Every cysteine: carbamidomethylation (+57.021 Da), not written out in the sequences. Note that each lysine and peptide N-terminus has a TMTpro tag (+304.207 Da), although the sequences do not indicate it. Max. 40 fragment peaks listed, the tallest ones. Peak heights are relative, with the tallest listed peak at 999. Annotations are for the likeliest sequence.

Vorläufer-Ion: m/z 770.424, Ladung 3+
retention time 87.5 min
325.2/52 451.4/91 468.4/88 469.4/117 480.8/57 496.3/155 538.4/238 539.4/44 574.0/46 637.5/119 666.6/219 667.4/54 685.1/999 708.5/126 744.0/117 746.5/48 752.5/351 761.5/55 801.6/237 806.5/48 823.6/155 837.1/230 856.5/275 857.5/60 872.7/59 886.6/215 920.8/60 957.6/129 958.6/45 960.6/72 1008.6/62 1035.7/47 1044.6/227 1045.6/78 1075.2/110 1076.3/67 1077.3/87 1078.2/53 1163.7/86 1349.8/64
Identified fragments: 451.4: y1 | 538.4: y2 | 637.5: y3 | 708.5: y4 | 823.6: y5 | 960.6: y6 | 480.8: y6 2+ | 752.5: y10 2+ | 1163.7: b7 | 1349.8: b8 | 744.0: b9 2+ | 801.6: b10 2+ | 837.1: b11 2+ | 886.6: b12 2+ | 666.6: b8-H2O 2+ | 539.4: y2 iso1
Candidate peptides:
#1 QIFINNEWHDAVSK (low, 60%)
#2 QLFINNEWHDAVSK (very low, 35%)
Observed mass: 2308.250 Da

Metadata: The sample was taken from Rattus norvegicus. Conditions of this sample: material: neurointermediate lobe of pituitary; strain: Sprague Dawley; fraction: 10. Proteins were proteolysed with trypsin. Mass spectrometer: Orbitrap Fusion Lumos. Fragmentation method: CID. Expect fragment mass errors of up to 0.5 m/z.